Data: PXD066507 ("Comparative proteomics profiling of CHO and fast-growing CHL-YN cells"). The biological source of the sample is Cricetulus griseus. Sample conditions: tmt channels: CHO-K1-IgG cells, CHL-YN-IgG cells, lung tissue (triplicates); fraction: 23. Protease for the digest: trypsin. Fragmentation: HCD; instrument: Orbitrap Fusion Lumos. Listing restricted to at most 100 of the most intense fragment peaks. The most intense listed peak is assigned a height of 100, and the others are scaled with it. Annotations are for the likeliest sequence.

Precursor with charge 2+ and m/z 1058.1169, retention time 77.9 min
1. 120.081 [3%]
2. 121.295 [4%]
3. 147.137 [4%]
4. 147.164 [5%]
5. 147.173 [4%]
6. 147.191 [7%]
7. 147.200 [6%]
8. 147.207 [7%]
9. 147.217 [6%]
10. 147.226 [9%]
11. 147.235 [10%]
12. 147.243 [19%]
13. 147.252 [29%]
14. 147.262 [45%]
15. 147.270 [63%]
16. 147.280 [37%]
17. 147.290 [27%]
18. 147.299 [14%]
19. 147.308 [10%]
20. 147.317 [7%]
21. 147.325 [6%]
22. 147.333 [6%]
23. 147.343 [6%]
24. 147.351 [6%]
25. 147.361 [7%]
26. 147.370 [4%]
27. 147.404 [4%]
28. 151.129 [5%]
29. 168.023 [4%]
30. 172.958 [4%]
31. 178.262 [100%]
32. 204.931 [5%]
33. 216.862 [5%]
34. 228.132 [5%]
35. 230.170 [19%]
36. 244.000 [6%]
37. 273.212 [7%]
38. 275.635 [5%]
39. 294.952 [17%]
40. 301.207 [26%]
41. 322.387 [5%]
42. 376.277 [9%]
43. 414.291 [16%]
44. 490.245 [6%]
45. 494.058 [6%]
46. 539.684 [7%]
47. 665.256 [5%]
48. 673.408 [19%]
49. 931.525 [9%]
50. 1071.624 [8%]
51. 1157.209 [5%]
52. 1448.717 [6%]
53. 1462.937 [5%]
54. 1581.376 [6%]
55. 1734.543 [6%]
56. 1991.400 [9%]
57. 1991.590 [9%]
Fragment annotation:
m/z 376.277: y_1
m/z 673.408: y_4
m/z 1071.624: y_8
m/z 301.207: b_1
m/z 414.291: b_2
m/z 931.525: b_6
m/z 273.212: a_1
m/z 120.081: imm(F)
m/z 230.170: tag ion
Proposed peptide: [TMT6plex]-ALPSFWIPSLTPEAK[TMT6plex], 0.90
Formula: C96[13C]8H161N19[15N]2O25; Monoisotopic mass: 2114.2182 Da; Precursor mass error: +0.5 ppm; Bond coverage: 6 of 14; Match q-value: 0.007; Protein: Nitric oxide synthase-interacting protein (Nosip, G3ILN4); Species: Cricetulus griseus; Neutral mass: 2114.219 Da; Order not shown by the fragments: P3-W6, P8-T11, P12-A14